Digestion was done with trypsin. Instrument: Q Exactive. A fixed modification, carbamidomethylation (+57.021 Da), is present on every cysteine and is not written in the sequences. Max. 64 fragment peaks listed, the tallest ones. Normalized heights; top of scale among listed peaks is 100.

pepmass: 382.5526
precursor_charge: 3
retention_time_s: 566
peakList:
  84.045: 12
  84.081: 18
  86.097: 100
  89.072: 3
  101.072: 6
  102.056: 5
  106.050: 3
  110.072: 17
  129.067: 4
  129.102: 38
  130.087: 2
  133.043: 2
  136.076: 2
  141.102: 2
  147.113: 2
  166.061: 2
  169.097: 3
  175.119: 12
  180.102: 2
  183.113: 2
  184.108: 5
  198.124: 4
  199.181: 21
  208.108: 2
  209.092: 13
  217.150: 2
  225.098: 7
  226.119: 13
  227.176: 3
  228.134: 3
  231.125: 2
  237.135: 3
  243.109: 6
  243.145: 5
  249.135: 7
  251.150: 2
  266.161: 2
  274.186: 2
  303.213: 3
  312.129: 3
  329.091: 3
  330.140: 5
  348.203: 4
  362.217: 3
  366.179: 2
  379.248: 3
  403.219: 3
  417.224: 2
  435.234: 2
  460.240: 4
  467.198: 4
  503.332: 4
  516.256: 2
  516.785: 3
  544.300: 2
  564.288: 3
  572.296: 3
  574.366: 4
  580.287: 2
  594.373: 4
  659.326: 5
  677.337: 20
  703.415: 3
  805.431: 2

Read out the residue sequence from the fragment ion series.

A neutral mass of 1144.636 Da follows from the precursor at m/z 382.5526 with charge 3+.

y ions: C-terminus first, starting mass water plus a proton (19.018):
y1 106.050: +87.032 = S
y2 243.109: +137.059 = H
y3 330.140: +87.031 = S
y4 467.198: +137.058 = H
y5 580.287: +113.089 = L/I
y6 677.337: +97.050 = P
y7 805.431: +128.094 = K
From the last y ion up to MH+: 340.21 = a gap of unknown composition

Combined: <340.21>KPLHSHS. These steps give only the mass of each gap. L is written for L/I.

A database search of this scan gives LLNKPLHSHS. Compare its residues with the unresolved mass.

- LLN: calculated 340.211, observed 340.21
Total: 1144.635 Da calculated, 1144.636 Da from the precursor.

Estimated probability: 99%
Peaks accounted for: 84.081 = immonium K-NH3; 86.097 = immonium L/I; 106.050 = y1+; 110.072 = immonium H; 199.181 = a2+; 225.098 = y2-H2O+; 227.176 = b2+; 228.134 = int. LN; 243.109 = y2+; 243.145 = int. NK; 251.150 = int. LH; 312.129 = y3-H2O+; 330.140 = y3+; 348.203 = int. PLH; 403.219 = y7++; 435.234 = int. PLHS; 460.240 = y8++; 467.198 = y4+; 516.785 = y9++; 572.296 = int. PLHSH; 580.287 = y5+; 659.326 = y6-H2O+; 677.337 = y6+; 805.431 = y7+